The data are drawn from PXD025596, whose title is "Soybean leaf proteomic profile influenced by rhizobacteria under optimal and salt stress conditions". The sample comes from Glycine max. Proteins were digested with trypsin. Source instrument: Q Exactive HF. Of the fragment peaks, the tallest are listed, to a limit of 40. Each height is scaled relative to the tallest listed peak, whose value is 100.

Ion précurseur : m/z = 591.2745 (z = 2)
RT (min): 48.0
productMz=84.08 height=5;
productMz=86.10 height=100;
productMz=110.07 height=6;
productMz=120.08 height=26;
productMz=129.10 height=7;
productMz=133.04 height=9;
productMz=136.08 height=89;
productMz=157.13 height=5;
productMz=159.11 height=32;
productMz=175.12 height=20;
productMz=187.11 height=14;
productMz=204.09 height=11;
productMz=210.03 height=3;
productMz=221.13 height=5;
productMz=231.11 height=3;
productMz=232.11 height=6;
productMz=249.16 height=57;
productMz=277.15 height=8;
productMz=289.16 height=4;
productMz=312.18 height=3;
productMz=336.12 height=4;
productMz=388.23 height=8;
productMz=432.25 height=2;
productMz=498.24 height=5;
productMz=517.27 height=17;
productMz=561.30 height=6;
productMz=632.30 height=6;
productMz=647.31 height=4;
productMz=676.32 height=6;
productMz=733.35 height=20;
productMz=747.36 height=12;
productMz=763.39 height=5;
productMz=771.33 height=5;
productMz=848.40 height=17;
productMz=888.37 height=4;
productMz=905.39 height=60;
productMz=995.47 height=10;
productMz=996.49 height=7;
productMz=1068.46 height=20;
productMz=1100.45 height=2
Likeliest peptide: IYGDTDEVNR
Certainty: almost certain, 99%
Calculated monoisotopic mass: 1180.5360 Da
Precursor mass error: -1.3 ppm
Share of listed intensity explained: 66%
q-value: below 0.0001
Assigned peaks: 86.10 imm L/I, 136.08 imm Y, 905.39 y8, 249.16 a2, 175.12 y1, 733.35 y6, 1068.46 y9, 517.27 y4, 277.15 b2, 388.23 y3, 632.30 y5, 336.12 int. YGD, 289.16 y2, 888.37 y8-NH3